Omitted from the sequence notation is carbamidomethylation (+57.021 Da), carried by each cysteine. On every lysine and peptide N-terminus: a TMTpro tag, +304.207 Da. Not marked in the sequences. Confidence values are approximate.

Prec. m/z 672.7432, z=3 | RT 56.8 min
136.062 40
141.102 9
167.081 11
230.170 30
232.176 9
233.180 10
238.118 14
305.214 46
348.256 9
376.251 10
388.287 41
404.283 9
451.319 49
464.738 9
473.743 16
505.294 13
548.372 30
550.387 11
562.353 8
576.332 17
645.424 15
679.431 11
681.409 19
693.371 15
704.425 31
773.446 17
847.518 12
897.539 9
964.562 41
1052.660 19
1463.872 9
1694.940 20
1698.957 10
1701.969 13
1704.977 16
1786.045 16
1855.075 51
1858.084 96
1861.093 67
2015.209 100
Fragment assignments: {"y1": 451.32, "y3": 681.41, "y6": 964.56, "b1": 404.28, "b4": 1052.66, "y2-H2O": 562.35, "tag ion": 305.21}
Sequences that fit:
1. VESKPSVTEK (confidence 90%)
PTMs: only the fixed ones
Molecular formula: C71[13C]21H157N15[15N]6O27
Calculated mass: 2015.2084 Da
Bond coverage: 4 of 9
From protein: Microtubule-associated protein 1B (Map1b, P15205)
Stretches of unproven order: E2-K4, P5-V7, T8-E9

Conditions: Sample: Rattus norvegicus. Recorded for this sample: material: hippocampus; time: aged (70 weeks old at start); extract: phosphopeptide enrichment; tmt mix: ethanol gavage and water gavage rats; fraction: 4. The digest was prepared with trypsin. The peptides were measured on Q Exactive HF.